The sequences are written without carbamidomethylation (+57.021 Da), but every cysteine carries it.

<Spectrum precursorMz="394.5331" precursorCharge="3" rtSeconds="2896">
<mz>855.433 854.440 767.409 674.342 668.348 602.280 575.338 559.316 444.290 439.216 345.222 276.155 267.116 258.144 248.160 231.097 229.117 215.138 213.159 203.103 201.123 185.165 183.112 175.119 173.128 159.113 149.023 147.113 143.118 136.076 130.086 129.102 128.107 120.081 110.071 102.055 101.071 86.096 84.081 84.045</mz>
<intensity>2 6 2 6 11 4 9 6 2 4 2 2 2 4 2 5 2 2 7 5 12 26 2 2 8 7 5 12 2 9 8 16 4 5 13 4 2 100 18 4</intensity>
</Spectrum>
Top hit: VTELHYYEK
Chance of being right: 99%
Could also be: none
Mods: none
Precursor mass error: +0.9 ppm
Backbone bonds with an ion: 5 of 8
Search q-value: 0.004
Stretches of unproven order: V1-T2, E3-H5
Assignments:
86.096 → L/I immonium
84.081 → K-NH3 immonium
129.102 → y1-H2O
110.071 → H immonium
147.113 → y1
201.123 → b2
136.076 → Y immonium
130.086 → y1-NH3
173.128 → a2
203.103 → int(TE-CO)
231.097 → int(TE)
84.045 → E-H2O immonium
602.280 → y4
439.216 → y3
102.055 → E immonium
258.144 → y2-H2O
183.112 → b2-H2O
276.155 → y2

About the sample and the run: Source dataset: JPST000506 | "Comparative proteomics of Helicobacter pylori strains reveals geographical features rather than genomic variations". Experimental condition: organism: Helicobacter pylori. Proteolysis was carried out with trypsin.